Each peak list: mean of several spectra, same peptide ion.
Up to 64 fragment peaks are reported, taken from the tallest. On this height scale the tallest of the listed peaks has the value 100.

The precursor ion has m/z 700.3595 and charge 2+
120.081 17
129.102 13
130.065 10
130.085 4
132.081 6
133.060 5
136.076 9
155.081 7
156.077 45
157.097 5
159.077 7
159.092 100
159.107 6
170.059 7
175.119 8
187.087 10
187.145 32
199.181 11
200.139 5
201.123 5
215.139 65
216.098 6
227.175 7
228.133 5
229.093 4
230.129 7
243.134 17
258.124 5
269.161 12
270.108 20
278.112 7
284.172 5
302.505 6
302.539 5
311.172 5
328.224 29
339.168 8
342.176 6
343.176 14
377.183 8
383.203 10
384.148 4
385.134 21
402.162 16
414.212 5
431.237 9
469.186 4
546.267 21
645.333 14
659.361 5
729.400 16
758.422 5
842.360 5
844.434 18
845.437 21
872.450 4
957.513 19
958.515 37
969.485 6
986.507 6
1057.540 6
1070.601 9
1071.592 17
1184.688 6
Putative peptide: GVWANNLVYNLH, 0.99
Formula: C65H94N18O17; Bond coverage: 10 of 11; Protein: Periplasmic nitrate reductase (napA, P33937)
Fragment matches:
ion	m/z
a2	129.102
imm. Y	136.076
y1	156.077
b2	157.097
imm. W	159.092
y2	269.161
int NNL	342.176
b3	343.176
int VYN	377.183
y3	383.203
b4	414.212
y4	546.267
y5	645.333
y6	758.422
y7	872.450
y8-NH3	969.485
y8	986.507
y9	1057.540

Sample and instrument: Species sampled: Escherichia coli. Ions fragmented via HCD.